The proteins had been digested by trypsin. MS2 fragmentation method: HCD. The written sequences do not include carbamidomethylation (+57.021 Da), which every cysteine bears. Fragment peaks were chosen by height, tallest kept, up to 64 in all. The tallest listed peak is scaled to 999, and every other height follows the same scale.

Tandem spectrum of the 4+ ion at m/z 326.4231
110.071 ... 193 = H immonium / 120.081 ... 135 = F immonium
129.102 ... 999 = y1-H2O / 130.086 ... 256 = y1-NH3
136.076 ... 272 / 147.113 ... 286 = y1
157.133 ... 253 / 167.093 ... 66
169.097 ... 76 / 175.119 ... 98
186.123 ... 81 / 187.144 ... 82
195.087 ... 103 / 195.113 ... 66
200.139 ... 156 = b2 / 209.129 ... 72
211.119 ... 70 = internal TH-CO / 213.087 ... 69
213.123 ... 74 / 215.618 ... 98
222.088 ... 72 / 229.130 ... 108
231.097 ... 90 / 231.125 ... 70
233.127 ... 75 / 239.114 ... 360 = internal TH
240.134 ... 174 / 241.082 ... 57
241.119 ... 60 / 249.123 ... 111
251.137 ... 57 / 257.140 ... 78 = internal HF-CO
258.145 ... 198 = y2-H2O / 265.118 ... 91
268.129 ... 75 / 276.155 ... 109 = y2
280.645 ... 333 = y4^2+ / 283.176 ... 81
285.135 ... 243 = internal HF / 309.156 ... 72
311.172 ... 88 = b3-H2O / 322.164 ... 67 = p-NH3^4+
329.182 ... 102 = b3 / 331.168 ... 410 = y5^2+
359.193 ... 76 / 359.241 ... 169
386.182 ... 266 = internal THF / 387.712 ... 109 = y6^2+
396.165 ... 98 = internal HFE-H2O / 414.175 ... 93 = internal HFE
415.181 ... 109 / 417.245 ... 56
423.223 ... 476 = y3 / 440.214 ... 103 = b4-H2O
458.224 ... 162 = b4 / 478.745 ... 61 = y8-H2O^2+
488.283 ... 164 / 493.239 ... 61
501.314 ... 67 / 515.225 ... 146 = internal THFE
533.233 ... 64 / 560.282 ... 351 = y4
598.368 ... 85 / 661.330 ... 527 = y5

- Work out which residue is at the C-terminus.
  Lysine, i.e. K.

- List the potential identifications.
  AKEEAITHFEK
Match confidence: 99%

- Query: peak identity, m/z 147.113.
  You are looking at y1 at m/z 147.113, which corresponds to the last residue (K), charge 1+.